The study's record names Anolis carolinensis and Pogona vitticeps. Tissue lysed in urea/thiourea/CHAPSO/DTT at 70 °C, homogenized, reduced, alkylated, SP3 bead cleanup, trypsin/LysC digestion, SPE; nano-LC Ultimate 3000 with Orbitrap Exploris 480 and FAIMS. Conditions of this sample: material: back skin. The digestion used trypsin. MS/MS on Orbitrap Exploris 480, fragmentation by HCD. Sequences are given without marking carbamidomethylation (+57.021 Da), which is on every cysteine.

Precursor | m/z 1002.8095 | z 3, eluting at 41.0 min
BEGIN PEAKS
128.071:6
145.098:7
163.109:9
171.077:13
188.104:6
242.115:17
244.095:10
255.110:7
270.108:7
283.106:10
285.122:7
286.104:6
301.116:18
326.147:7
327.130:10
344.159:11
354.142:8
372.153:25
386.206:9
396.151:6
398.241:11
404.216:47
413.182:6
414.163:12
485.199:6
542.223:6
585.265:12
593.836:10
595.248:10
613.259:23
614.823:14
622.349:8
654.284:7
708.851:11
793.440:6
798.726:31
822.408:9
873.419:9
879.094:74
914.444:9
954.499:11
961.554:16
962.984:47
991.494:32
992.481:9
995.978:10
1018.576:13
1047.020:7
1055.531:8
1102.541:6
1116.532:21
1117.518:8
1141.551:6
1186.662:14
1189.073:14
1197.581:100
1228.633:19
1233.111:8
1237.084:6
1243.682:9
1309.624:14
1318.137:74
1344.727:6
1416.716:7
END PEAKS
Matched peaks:
171.077 P(+15.99)G internal
242.115 GAP(+15.99) internal
244.095 b3
283.106 b4-H2O
285.122 P(+15.99)GN internal
301.116 b4
344.159 a5
354.142 b5-H2O
372.153 b5
413.182 P(+15.99)GNQ internal
485.199 b6
542.223 b7
585.265 a8
595.248 b8-H2O
613.259 b8
708.851 y15++
962.984 y20++
991.494 y21++
1047.020 y22-NH3++
1055.531 y22++
1189.073 y25-NH3++
1197.581 y25++
1233.111 y26++
1309.624 y28-NH3++
1318.137 y28++
Top candidate: GDAGAP(+15.99)GAP(+15.99)GNQGPP(+15.99)GLQGM(+15.99)P(+15.99)GERGAAGLP(+15.99)GAK (prob. 40%)
Precursor neutral mass: 3005.407 Da